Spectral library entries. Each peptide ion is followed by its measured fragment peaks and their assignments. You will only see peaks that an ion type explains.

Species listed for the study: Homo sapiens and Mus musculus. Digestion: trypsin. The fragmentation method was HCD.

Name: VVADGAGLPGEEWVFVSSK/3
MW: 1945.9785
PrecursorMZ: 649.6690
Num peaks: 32
120.081 75 Imm-F
129.102 100 y1-18
130.087 24 y1-17
147.112 48 y1
155.082 28 int PG
159.092 69 Imm-W
171.149 83 a2
183.149 12 int LP-28
199.144 29 b2
211.145 13 int LP
219.149 11 int VF-28
234.145 20 y2
247.144 9 int VF
284.124 44 int PGE
301.115 15 int DGAG
321.176 61 y3
413.167 42 int PGEE
420.245 31 y4
567.313 80 y5
570.292 25 b7
599.242 12 int PGEEW
623.810 14 y11-18^2+
632.814 96 y11^2+
666.379 53 y6
683.367 21 b8
698.313 16 int PGEEWV
852.457 56 y7
981.496 33 y8
1095.536 16 b12
1110.530 13 y9
1167.569 39 y10
1264.625 79 y11
Chance of being right: 99%

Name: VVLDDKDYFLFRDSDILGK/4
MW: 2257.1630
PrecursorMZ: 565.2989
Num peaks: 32
120.081 11 Imm-F
129.102 48 y1-18
130.086 11 y1-17
136.075 7 Imm-Y
147.113 26 y1
171.149 100 a2
186.124 11 y2-18
187.107 4 y2-17
199.143 30 b2
201.124 5 int LD-28
204.134 44 y2
229.119 7 int LD
244.129 9 int DK
317.219 15 y3
359.157 4 int DDK
430.302 9 y4
474.181 5 int DDKD
525.784 5 y9^2+
572.964 5 y14^3+
582.324 8 y10^2+
611.312 18 y15^3+
611.644 24 y15^3+ M+1
649.654 24 y16^3+
655.859 4 y11^2+
687.349 48 y17^3+
720.370 13 y18^3+
737.393 10 y12^2+
794.904 32 y13^2+
858.948 11 y14^2+
916.469 16 y15^2+
964.962 7 y16-18^2+
973.974 21 y16^2+
Chance of being right: 99%

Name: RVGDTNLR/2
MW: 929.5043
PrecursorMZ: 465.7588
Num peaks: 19
112.087 11 Imm-R-17
157.108 10 y1-18
158.092 15 y1-17
175.119 48 y1
271.177 6 y2-17
402.245 4 y3
411.197 8 b4-17
428.224 46 b4
457.245 100 parent-17^2+
503.294 46 y4
529.274 6 b5
618.319 5 y5
626.288 8 b6-17
643.318 28 b6
675.340 21 y6
728.406 21 a7
739.368 4 b7-17
756.404 13 b7
774.408 28 y7
Chance of being right: 99%